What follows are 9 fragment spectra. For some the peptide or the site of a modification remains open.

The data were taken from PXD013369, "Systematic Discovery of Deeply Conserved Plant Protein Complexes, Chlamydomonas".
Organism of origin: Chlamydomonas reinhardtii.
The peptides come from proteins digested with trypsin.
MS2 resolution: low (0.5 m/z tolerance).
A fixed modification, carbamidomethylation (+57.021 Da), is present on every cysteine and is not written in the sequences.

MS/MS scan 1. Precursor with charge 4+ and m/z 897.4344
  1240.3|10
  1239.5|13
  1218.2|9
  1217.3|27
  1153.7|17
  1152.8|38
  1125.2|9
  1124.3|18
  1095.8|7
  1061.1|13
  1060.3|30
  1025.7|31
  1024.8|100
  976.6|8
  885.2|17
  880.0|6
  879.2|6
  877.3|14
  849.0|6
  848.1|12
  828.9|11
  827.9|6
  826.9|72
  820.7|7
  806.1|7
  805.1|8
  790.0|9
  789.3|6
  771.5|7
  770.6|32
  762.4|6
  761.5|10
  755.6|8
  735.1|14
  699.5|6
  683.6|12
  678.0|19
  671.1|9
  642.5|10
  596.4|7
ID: VRPGSAGDLTTVEGGAAPATDATAAQQHPGGSHDTASK
Chance of being right: 0.60
Marked peaks:
- y21^2+, 1024.8
- y25^2+, 1152.8
- b17^2+, 770.6
- y22^2+, 1060.3
- y26^2+, 1217.3
- y24^2+, 1124.3
- b16^2+, 735.1
- y21^3+, 683.6
- b13^2+, 642.5
- b14^2+, 671.1
- y23^2+, 1095.8
- b15^2+, 699.5

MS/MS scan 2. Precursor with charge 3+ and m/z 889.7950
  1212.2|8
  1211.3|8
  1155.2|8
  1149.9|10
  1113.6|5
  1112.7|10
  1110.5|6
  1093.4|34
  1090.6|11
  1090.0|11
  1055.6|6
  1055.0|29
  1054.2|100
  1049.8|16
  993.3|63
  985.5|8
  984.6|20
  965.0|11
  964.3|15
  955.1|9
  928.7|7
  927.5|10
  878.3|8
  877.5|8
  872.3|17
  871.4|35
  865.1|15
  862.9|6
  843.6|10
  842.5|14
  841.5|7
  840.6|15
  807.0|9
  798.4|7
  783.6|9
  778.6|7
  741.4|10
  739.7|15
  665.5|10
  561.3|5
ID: GAALLSEVGGGDSGGGAGAAGAGSPISLALAR
Chance of being right: 0.90
Marked peaks:
- b27-H2O^2+, 1054.2
- y10, 984.6
- y24^2+, 964.3
- y8, 840.6
- b22^2+, 842.5
- y12, 1112.7
- y9, 927.5
- b8, 741.4
- b21^2+, 807.0
- y24-H2O^2+, 955.1
- y21^2+, 878.3
- b29^2+, 1155.2
- y10 isotope, 985.5
- b9, 798.4
- y9 isotope, 928.7
- b20^2+, 778.6
- y8 isotope, 841.5
- y11, 1055.6
- b28-H2O^2+, 1110.5
- y12 isotope, 1113.6

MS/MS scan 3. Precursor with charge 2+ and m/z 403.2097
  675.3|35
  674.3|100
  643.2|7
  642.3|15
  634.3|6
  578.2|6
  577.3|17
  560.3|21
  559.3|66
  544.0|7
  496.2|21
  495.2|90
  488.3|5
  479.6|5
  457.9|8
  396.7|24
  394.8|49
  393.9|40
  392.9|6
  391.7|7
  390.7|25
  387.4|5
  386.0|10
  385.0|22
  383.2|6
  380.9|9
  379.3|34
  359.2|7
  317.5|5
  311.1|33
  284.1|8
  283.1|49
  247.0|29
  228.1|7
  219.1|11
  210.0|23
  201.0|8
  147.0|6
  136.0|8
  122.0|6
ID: MDAEVLK
Chance of being right: 0.98
Marked peaks:
- y6, 674.3
- y5, 559.3
- precursor-H2O^2+, 393.9
- y6 isotope, 675.3
- b2, 247.0
- y5 isotope, 560.3
- a2, 219.1
- y3, 359.2
- y1, 147.0
- y4, 488.3

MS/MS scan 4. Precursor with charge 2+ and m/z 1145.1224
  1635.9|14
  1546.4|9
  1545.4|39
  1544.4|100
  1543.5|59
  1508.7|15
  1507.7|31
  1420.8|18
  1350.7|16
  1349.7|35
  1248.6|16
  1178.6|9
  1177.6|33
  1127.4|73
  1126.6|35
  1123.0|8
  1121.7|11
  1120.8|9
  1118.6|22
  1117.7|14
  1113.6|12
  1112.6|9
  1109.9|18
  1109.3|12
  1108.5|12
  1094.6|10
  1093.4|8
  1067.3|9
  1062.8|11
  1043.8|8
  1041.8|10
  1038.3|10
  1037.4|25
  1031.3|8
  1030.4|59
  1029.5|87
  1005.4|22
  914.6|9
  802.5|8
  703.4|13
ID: LALATALQSATADM(+15.99)IVVESLAGK
Chance of being right: 0.90
Marked peaks:
- y13, 1349.7
- y11, 1177.6
- y15, 1507.7
- y14, 1420.8
- y12, 1248.6
- y13 isotope, 1350.7
- y15 isotope, 1508.7
- y16, 1635.9
- y7, 703.4
- b12-H2O, 1094.6
- b12, 1112.6
- y11 isotope, 1178.6
- y8, 802.5

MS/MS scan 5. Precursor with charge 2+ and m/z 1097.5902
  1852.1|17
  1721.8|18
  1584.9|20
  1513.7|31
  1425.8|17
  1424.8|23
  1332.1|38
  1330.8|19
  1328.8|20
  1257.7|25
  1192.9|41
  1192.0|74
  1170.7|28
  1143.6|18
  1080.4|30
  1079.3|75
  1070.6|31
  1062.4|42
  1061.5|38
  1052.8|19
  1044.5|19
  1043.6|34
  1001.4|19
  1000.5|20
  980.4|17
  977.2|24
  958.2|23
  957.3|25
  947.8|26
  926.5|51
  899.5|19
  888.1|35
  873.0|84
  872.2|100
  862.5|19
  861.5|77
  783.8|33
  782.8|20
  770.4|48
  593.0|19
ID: AVATPVAAGQASGLTEPLLGGEGK
Chance of being right: 0.90
Marked peaks:
- y20^2+, 926.5
- y8, 770.4
- y23^2+, 1062.4
- y16, 1513.7
- y12, 1170.7
- y13, 1257.7
- y21^2+, 977.2
- b16, 1424.8
- y14, 1328.8
- y10, 1000.5
- y17, 1584.9
- y9, 899.5
- y20, 1852.1
- b16 isotope, 1425.8

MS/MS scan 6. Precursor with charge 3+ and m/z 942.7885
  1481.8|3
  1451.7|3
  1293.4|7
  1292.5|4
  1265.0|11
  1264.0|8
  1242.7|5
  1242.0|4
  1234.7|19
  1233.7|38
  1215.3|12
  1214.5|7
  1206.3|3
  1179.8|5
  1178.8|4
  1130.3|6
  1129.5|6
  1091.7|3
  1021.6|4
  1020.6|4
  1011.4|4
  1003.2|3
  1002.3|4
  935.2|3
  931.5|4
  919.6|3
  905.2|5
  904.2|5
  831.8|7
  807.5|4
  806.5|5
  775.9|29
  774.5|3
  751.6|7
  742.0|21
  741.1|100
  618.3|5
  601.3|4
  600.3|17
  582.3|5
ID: YHVAVTEYKDDEPTSATIFDQATPK
Chance of being right: 0.90
Marked peaks:
- y23^2+, 1264.0
- y7, 806.5
- y9, 1020.6
- b13^2+, 774.5
- y8, 919.6

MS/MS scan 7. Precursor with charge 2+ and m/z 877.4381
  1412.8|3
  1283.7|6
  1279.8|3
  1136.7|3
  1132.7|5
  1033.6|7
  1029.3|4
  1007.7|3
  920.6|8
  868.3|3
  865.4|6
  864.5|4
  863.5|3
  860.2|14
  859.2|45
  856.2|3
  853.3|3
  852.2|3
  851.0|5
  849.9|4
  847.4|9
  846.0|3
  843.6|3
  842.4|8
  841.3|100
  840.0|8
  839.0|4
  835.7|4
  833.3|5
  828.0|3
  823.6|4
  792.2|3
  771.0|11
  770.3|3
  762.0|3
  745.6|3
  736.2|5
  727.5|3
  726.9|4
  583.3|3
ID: TIEMFVISHLFCEK
Chance of being right: 0.90
Marked peaks:
- y7, 920.6
- y8, 1033.6
- y6, 833.3
- y9, 1132.7
- y10, 1279.8
- y4, 583.3

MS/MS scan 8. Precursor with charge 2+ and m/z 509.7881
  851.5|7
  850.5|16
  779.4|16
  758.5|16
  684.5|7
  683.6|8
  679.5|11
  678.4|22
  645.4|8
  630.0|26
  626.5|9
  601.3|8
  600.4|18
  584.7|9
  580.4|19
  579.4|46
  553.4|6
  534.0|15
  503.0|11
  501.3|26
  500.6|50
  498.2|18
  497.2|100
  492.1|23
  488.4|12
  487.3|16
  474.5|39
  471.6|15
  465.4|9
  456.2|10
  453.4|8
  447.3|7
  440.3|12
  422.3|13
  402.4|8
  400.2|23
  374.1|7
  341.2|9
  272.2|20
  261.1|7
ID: APATVGSFLR
Chance of being right: 0.99
Marked peaks:
- b6, 497.2
- precursor-H2O^2+, 500.6
- y5, 579.4
- y9^2+, 474.5
- y6, 678.4
- y5 isotope, 580.4
- b6 isotope, 498.2
- y8, 850.5
- y7, 779.4
- b5-H2O, 422.3
- b5, 440.3
- y6 isotope, 679.5
- b4, 341.2
- y8 isotope, 851.5

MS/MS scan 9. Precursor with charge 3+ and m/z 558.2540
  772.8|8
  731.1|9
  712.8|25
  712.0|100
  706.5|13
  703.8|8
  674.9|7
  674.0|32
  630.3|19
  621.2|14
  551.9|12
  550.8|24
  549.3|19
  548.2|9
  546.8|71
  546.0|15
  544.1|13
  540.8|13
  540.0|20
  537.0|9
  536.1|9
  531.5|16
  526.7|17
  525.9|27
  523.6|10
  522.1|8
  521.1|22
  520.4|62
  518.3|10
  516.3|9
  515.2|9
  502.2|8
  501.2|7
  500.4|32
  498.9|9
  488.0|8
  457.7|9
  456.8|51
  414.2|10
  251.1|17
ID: NPDSM(+15.99)LSPGHPDHPR
Chance of being right: 0.90
Marked peaks:
- y14^3+, 520.4
- y8^2+, 456.8
- y12^2+ or b6, 674.0
- y9^2+ or b14^3+, 500.4
- y11^2+, 630.3
- y5, 621.2
- b5-NH3, 544.1
- b4, 414.2
- y13^3+, 488.0